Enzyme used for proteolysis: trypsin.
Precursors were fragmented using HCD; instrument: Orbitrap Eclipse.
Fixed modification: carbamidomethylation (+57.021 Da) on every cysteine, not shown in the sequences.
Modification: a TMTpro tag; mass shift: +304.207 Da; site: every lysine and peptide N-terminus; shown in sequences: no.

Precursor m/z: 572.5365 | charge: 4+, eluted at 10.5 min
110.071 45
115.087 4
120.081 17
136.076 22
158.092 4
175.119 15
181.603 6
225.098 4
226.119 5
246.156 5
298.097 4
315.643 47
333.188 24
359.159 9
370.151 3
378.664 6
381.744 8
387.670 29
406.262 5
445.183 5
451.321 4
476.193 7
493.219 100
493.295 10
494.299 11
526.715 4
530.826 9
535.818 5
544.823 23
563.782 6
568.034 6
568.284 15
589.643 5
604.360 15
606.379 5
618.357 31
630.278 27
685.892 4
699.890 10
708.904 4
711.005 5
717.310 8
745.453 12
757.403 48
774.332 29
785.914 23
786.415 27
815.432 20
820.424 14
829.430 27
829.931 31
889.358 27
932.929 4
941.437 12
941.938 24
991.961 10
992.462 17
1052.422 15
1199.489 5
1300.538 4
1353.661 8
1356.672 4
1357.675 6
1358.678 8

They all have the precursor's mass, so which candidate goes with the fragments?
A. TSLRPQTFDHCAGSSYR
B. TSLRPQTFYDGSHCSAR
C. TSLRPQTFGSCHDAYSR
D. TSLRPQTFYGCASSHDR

The answer is TSLRPQTFYDGSHCSAR, option B.

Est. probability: 0.99
Marked peaks: 175.119 -> y1 +R, 246.156 -> y2 +A, 333.188 -> y3 +S, 493.219 -> y4 +C, 630.278 -> y5 +H, 315.643 -> y5^2+, 717.310 -> y6 +S, 359.159 -> y6^2+, 774.332 -> y7 +G, 387.670 -> y7^2+, 889.358 -> y8 +D, 445.183 -> y8^2+, 1052.422 -> y9 +Y, 526.715 -> y9^2+, 1199.489 -> y10 +F, 1300.538 -> y11 +T, 941.437 -> y16^2+, 406.262 -> b1 +T, 493.295 -> b2 +S, 606.379 -> b3 +L, 381.744 -> b4^2+ +R, 494.299 -> b6^2+ +PQ, 544.823 -> b7^2+ +T, 618.357 -> b8^2+ +F, 699.890 -> b9^2+ +Y, 757.403 -> b10^2+ +D, 785.914 -> b11^2+ +G, 829.430 -> b12^2+ +S, 158.092 -> y1-NH3, 476.193 -> y4-NH3, 378.664 -> y7-H2O^2+, 932.929 -> y16-NH3^2+, 745.453 -> b4-NH3, 535.818 -> b7-H2O^2+, 820.424 -> b12-H2O^2+, 568.034 -> p-H2O^4+, 568.284 -> p-NH3^4+, 225.098 -> internal-SH, 226.119 -> internal-PQ, 298.097 -> internal-HC, 110.071 -> Imm-H, 120.081 -> Imm-F, 136.076 -> Imm-Y, 786.415 -> b11^2+ iso1, 829.931 -> b12^2+ iso1, 941.938 -> y16^2+ iso1